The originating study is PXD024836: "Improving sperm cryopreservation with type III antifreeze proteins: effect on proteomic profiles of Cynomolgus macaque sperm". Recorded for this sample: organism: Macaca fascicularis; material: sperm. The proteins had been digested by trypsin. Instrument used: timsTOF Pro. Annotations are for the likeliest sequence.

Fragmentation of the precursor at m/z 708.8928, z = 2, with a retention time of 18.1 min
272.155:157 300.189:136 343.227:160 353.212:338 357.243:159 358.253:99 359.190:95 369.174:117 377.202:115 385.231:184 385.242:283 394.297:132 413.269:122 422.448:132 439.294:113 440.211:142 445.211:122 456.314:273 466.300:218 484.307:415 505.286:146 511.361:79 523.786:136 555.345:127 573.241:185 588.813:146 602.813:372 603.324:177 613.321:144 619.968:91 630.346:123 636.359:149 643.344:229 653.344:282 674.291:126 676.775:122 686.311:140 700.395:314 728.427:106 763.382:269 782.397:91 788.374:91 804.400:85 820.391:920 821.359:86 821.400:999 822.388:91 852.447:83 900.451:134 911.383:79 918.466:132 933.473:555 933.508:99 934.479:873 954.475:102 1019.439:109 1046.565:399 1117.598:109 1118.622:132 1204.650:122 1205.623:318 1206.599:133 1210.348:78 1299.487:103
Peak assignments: 377.202 [y3 +ETK] | 505.286 [y4 +K] | 763.382 [y6 +EE] | 820.391 [y7 +G] | 933.473 [y8 +I] | 1046.565 [y9 +L] | 523.786 [y9²⁺] | 1117.598 [y10 +A] | 1204.650 [y11 +S] | 602.813 [y11²⁺] | 300.189 [b3 +LVS] | 484.307 [b5 +AL] | 359.190 [y3-H2O] | 643.344 [y12-H2O²⁺] | 353.212 [b4-H2O] | 466.300 [b5-H2O] | 456.314 [a5] | 700.395 [p-NH3²⁺] | 385.242 [internal SALI]
Assignment: LVSALIGEEKETK (prob. 0.99)
Mods: none | Elemental formula: C62H109N15O22 | Intensity explained: 42% | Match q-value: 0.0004 | Precursor neutral mass: 1415.771 Da